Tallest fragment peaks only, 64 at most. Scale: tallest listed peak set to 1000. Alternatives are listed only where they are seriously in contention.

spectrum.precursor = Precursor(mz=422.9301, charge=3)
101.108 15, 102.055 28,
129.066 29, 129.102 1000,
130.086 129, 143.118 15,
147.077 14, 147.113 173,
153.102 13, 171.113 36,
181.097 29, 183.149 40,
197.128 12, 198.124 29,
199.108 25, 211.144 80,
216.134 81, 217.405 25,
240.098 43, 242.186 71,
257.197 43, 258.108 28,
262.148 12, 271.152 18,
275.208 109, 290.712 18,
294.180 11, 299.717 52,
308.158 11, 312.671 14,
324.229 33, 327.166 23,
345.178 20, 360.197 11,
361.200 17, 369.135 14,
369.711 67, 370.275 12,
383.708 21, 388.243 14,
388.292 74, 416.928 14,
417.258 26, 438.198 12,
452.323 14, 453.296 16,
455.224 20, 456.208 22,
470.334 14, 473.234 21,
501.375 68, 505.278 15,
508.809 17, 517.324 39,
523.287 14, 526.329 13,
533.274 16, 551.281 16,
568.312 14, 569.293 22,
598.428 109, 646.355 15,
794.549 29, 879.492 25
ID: SKEQLT[-18.0106]PLIKK (85%)
PTMs: dehydration on T6; Calculated mass: 1265.7707 Da; Share of listed intensity explained: 75%; Bonds covered: 8 of 10; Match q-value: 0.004; Protein: Apolipoprotein A-II (APOA2, P02652); Location: 68-78; Organism: Homo sapiens; Neutral mass: 1265.768 Da; Order not fixed by the main ion series: S1-K2, L5-T6
Explained peaks:
y1	147.113
y2	275.208
y3	388.292
y4	501.375
y5	598.428
y5^2	299.717
y7	794.549
y9^2	526.329
b2	216.134
b3	345.178
b4	473.234
b7^2	383.708
b8	879.492
y1-H2O	129.102
y1-NH3	130.086
y2-H2O	257.197
y8-NH3^2	453.296
y9-H2O^2	517.324
b2-H2O	198.124
b2-NH3	199.108
b3-H2O	327.166
b4-H2O	455.224
b4-NH3	456.208
b5-H2O	568.312
b5-NH3	569.293
prec-H2O^3	416.928
prec-NH3^3	417.258
int LT[-18.0106]P	294.180
int PLI	324.229
int PLIK	452.323
K immonium	101.108
E immonium	102.055

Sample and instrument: The sample was obtained from Homo sapiens. Recorded for this sample: material: HDL from plasma; clinical group: hemodialysis, non-diabetic. Digest: trypsin. The mass spectrometer was Q Exactive.